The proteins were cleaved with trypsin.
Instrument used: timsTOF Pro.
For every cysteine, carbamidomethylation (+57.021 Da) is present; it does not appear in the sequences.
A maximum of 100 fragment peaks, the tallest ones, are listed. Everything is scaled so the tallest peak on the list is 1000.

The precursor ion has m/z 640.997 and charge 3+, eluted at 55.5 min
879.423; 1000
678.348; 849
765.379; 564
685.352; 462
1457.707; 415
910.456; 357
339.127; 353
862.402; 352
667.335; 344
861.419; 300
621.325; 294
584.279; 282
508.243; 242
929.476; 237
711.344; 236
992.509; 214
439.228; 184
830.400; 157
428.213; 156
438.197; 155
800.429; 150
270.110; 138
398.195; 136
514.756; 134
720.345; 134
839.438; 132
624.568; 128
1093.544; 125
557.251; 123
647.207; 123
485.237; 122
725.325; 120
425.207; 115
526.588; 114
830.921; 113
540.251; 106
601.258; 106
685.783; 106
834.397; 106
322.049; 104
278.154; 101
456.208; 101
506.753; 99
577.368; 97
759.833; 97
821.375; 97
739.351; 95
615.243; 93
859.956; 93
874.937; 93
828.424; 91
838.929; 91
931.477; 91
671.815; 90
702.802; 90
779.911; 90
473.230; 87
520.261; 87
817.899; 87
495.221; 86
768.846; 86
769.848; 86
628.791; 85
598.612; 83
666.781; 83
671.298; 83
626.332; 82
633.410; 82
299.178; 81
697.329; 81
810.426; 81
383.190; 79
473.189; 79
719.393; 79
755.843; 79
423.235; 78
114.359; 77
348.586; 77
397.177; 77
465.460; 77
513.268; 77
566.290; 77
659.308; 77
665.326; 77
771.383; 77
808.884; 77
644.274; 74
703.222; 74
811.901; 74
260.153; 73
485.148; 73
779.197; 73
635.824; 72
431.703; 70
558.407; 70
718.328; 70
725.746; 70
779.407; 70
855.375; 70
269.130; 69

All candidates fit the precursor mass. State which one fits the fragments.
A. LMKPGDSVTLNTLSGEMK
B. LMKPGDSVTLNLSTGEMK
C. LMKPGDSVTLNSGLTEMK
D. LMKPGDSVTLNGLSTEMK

C, that is, LMKPGDSVTLNSGLTEMK. Matched b and y ions: 9 for A, 9 for B, 12 for C and 10 for D.

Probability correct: 99%
Explained peaks: 270.110 (int PGD) | 278.154 (y2) | 383.190 (y7++) | 431.703 (y8-NH3++) | 456.208 (int PGDSV) | 508.243 (y4) | 513.268 (b10-NH3++) | 621.325 (y5) | 678.348 (y6) | 711.344 (b7-H2O) | 765.379 (y7) | 800.429 (a8) | 810.426 (b8-H2O) | 828.424 (b8) | 838.929 (y16++) | 839.438 (y16++ M+1) | 861.419 (y8-H2O) | 862.402 (y8-NH3) | 879.423 (y8) | 929.476 (b9) | 992.509 (y9) | 1093.544 (y10)